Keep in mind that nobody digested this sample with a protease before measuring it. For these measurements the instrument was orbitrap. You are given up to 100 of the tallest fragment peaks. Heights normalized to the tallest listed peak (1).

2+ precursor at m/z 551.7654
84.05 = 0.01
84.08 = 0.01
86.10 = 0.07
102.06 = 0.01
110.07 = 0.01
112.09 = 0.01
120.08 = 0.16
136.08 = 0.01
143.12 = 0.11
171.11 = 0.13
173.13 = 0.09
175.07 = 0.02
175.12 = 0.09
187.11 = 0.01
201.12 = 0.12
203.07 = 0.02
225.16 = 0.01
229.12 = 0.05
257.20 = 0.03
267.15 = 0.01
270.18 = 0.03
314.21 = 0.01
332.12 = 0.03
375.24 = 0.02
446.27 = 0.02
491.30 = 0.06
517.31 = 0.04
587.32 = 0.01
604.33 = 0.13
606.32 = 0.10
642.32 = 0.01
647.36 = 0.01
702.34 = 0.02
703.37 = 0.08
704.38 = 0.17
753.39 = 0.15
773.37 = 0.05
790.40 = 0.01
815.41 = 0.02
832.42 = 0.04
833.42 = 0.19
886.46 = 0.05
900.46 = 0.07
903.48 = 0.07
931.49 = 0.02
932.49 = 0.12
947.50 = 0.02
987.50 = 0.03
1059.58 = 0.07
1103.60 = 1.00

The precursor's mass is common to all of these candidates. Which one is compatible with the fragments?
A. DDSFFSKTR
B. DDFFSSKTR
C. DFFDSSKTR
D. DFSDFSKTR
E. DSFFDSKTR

The peptide is DSFFDSKTR (E).

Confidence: secure, 99%
Annotated peaks:
120.08	imm. F
753.39	y6
606.32	y5
175.12	y1
900.46	y7
491.30	y4
332.12	b3-H2O
987.50	y8
203.07	b2
175.07	a2
112.09	imm. R-NH3
84.08	imm. K-NH3